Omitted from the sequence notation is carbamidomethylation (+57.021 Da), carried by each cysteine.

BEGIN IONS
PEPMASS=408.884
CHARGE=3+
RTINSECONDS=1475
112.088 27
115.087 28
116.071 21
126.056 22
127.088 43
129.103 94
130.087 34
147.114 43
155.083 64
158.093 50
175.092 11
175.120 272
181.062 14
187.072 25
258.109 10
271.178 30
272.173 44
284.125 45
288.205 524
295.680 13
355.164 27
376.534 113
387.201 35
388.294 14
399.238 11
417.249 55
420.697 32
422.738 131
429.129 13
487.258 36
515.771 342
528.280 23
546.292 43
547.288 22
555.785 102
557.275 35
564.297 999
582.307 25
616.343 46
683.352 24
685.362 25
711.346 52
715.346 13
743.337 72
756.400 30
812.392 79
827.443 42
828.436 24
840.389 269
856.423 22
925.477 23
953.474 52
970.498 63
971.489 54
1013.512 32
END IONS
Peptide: PPGEAAREELR (confidence 0.99)
Mods: none | Formula: C51H85N17O18 | Protein match: Muscarinic acetylcholine receptor M4 (CHRM4, P08173) | Residues: 258-268 | Species: Homo sapiens | Observed mass: 1223.630 Da | Residues the ladder does not order: A5-R7
Assigned peaks: Imm-R-NH3 at 112.088, internal PG-CO at 127.088, internal PG at 155.083, y1-NH3 at 158.093, y1 at 175.120, internal GE at 187.072, internal GEA at 258.109, y2-NH3 at 271.178, internal PGE at 284.125, y2 at 288.205, internal PGEA at 355.164, y10+++ at 376.534, y3-H2O at 399.238, y3 at 417.249, y7++ at 422.738, y8++ at 487.258, y9++ at 515.771, y4-H2O at 528.280, y4 at 546.292, y10-NH3++ at 555.785, y10++ at 564.297, internal PGEAAR at 582.307, y5-NH3 at 685.362, y6-NH3 at 756.400, y7-NH3 at 827.443, y9-NH3 at 1013.512

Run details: Species sampled: Homo sapiens. Fragmented using HCD.